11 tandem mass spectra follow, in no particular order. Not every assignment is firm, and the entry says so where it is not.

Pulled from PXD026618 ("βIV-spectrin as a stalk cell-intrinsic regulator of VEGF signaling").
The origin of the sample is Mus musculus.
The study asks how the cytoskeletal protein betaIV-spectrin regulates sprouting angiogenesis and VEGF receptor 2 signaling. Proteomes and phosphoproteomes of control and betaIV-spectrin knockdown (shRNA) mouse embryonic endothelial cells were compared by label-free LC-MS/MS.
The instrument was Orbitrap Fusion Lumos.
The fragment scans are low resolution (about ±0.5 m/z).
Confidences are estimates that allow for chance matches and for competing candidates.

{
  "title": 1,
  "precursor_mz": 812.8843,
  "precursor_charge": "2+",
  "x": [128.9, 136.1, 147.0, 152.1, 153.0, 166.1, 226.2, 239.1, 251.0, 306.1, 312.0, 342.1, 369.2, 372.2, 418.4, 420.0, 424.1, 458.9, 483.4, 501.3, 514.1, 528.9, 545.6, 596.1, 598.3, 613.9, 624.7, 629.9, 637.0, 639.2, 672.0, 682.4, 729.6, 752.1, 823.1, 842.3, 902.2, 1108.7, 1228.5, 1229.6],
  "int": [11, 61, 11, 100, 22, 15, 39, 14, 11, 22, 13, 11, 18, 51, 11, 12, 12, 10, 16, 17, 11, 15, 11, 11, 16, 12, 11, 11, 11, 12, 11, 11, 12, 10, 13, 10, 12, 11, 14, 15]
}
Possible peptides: none found
Neutral mass: 1623.754 Da

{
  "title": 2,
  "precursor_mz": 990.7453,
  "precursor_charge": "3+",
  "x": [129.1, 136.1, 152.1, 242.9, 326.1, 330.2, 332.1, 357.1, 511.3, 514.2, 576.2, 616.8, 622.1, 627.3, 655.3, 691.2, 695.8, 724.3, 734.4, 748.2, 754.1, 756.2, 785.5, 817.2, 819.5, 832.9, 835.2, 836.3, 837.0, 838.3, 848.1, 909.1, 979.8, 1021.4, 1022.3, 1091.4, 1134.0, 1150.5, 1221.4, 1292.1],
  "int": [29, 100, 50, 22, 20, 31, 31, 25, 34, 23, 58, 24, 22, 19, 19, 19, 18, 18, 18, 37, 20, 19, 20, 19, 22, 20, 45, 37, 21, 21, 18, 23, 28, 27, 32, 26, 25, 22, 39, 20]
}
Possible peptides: unassigned
Neutral mass: 2969.214 Da

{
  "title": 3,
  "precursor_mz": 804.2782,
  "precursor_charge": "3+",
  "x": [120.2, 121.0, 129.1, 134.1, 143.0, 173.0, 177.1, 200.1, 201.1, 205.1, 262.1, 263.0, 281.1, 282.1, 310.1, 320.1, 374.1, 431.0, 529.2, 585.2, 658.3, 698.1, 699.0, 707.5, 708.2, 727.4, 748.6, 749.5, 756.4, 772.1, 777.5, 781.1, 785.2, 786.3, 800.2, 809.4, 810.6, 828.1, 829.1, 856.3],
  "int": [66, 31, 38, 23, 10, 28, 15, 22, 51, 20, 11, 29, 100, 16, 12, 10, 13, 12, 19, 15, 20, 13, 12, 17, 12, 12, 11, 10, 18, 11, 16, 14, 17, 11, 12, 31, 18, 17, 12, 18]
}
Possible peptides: not identified
Neutral mass: 2409.813 Da

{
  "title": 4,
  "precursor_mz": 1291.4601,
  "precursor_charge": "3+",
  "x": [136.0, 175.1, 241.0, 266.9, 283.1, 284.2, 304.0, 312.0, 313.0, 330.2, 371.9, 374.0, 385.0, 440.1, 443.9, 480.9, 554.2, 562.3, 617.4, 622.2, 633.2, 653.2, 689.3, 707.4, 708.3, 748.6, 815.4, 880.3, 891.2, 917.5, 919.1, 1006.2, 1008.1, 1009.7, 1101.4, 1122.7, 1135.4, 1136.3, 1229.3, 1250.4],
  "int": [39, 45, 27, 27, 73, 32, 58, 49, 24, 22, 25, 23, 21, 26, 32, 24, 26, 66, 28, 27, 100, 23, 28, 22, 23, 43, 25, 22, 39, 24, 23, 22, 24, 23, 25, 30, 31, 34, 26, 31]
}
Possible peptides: none found
Neutral mass: 3871.358 Da

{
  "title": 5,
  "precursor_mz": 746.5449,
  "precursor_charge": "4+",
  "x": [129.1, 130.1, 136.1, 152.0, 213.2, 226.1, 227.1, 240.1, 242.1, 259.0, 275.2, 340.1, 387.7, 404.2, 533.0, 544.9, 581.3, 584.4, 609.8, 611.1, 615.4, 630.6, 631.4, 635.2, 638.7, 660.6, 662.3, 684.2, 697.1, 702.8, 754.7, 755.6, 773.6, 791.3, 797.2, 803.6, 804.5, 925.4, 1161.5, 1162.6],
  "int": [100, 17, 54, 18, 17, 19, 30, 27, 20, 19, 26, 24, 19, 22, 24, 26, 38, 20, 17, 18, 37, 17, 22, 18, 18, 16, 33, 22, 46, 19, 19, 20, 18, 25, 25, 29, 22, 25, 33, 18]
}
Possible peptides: unknown
Neutral mass: 2982.150 Da

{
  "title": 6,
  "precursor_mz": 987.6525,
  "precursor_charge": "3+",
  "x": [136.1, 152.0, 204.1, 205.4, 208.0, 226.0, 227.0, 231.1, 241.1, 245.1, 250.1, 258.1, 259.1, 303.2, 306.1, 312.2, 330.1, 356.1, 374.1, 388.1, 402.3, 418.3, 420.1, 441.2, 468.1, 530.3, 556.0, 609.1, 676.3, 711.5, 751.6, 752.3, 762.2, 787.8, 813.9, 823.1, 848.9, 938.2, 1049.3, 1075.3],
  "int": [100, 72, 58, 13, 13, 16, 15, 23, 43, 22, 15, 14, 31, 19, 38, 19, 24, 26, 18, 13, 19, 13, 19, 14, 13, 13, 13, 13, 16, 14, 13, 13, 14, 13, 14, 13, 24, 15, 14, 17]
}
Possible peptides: unidentified
Neutral mass: 2959.936 Da

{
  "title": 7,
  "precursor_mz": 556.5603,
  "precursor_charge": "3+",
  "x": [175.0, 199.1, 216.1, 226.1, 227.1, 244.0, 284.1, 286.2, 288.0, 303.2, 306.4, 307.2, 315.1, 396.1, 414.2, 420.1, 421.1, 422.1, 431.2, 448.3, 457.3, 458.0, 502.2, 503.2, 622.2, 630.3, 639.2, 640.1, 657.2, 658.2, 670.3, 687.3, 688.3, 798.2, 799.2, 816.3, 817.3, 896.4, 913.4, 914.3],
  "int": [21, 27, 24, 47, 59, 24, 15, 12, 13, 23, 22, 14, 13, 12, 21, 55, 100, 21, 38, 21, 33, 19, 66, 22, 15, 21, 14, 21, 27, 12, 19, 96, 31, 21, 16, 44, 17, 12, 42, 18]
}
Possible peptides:
#1 NEGS(ph)ESAPEGQAQQR (prob. 60%)
#2 NEGSES(ph)APEGQAQQR (prob. 35%)
Localization is not certain.
Neutral mass: 1666.659 Da
What each peak is under the best match: 687.3 is y6; 502.2 is y4; 816.3 is y7; 913.4 is y8; 431.2 is y3; 457.3 is y8++; 688.3 is y6 iso1; 657.2 is b7-H3PO4; 216.1 is a2 or y3++; 244.0 is b2; 303.2 is y2; 503.2 is y4 iso1; 414.2 is y3-NH3; 630.3 is y5; 448.3 is y8-H2O++; 175.0 is y1; 670.3 is y6-NH3; 914.3 is y8 iso1; 817.3 is y7 iso1; 284.1 is b3-NH3; 286.2 is y2-NH3; 658.2 is b7-H3PO4 iso1; 896.4 is y8-NH3

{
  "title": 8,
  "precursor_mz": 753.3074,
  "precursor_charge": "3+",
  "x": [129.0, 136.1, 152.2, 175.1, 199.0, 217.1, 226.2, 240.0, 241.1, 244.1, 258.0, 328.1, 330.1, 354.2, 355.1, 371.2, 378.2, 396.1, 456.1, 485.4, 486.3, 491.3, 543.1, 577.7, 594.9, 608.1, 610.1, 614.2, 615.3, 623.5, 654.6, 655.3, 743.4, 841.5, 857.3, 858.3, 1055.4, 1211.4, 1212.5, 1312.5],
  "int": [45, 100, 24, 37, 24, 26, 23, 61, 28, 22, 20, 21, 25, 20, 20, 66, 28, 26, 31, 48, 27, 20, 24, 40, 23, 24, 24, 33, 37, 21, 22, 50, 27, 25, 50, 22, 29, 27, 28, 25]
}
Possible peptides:
#1 EQSSEASETGVS(ph)ENEENPVR (prob. 90%)
PTMs: phosphorylation on S12
Calculated mass: 2256.9020 Da
Explained intensity: 44%
Neutral mass: 2256.900 Da
What each peak is: 371.2 is y3; 240.0 is b2-H2O; 655.3 is y11++; 857.3 is y7; 485.4 is y4; 175.1 is y1; 614.2 is y5; 1055.4 is y9-H3PO4; 1211.4 is y11-H3PO4; 743.4 is y6; 1312.5 is y12-H3PO4; 543.1 is b5-H2O; 858.3 is y7 iso1; 328.1 is b3-NH3; 258.0 is b2; 354.2 is y3-NH3

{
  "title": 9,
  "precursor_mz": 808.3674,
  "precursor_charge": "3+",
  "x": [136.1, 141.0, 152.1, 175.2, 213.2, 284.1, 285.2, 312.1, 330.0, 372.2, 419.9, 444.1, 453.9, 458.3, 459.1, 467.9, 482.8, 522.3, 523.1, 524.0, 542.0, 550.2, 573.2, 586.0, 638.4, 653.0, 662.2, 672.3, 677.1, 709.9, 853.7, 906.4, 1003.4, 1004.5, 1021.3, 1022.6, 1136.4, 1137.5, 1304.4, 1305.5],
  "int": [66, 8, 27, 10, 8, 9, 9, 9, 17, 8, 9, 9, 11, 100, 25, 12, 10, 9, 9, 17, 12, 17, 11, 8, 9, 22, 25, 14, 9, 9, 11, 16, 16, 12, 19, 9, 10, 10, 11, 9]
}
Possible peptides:
#1 RKPS(ph)VPDTASPADDSFVDPGER (prob. 60%)
#2 RKPSVPDTAS(ph)PADDSFVDPGER (prob. 25%)
#3 RKPSVPDT(ph)ASPADDSFVDPGER (prob. 10%)
Localization is not certain.
Neutral mass: 2422.080 Da
What each peak is under the best match: 458.3 is y4; 459.1 is y4 iso1; 653.0 is y12++ or b13-H3PO4++; 1021.3 is y9 or y19++; 550.2 is b5-H3PO4; 1003.4 is y9-H2O; 906.4 is y8; 672.3 is y6; 467.9 is b9-H3PO4++; 1004.5 is y9-H2O iso1; 453.9 is y8++; 573.2 is y5; 1304.4 is y12; 175.2 is y1; 1136.4 is y10; 1305.5 is y12 iso1

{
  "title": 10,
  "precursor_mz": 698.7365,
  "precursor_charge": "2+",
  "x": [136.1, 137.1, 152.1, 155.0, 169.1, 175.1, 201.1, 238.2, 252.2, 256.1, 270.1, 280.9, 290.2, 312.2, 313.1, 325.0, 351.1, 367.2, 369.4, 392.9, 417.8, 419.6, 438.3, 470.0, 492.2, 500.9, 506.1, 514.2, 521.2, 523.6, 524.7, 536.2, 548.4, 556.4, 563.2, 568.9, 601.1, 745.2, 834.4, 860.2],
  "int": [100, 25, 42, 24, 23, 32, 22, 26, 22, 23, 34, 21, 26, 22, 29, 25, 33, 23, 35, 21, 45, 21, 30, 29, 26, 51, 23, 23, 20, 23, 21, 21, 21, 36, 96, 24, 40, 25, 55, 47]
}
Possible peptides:
#1 AES(ph)ADS(ph)LGSEDR (prob. 99%)
PTMs: phosphorylation on S3 and phosphorylation on S6
Calculated mass: 1395.4593 Da
Explained intensity: 30%
Neutral mass: 1395.458 Da
What each peak is: 563.2 is y5; 834.4 is b7; 860.2 is y8-H3PO4; 270.1 is b3-H3PO4; 175.1 is y1; 290.2 is y2; 745.2 is y7-H3PO4; 506.1 is y4; 201.1 is b2; 536.2 is b5-H2O

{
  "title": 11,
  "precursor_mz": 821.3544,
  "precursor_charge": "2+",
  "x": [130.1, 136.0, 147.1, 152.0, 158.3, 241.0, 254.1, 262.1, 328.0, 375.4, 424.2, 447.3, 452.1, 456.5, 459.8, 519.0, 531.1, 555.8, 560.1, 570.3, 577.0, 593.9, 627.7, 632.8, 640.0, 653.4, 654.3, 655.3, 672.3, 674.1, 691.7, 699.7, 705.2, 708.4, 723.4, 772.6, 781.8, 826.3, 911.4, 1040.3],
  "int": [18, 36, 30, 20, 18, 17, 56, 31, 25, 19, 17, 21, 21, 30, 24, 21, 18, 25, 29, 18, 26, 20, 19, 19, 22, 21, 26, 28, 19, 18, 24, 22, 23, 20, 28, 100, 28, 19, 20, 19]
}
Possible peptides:
#1 RPS(ph)ESDKEEELDK (prob. 60%)
#2 RPSES(ph)DKEEELDK (prob. 35%)
Localization is not certain.
Neutral mass: 1640.694 Da
What each peak is under the best match: 772.6 is precursor-H3PO4++; 254.1 is b2; 262.1 is y2; 147.1 is y1; 654.3 is b6-H3PO4; 452.1 is b4-H3PO4; 911.4 is b8-H3PO4; 1040.3 is b9-H3PO4; 375.4 is y3; 130.1 is y1-NH3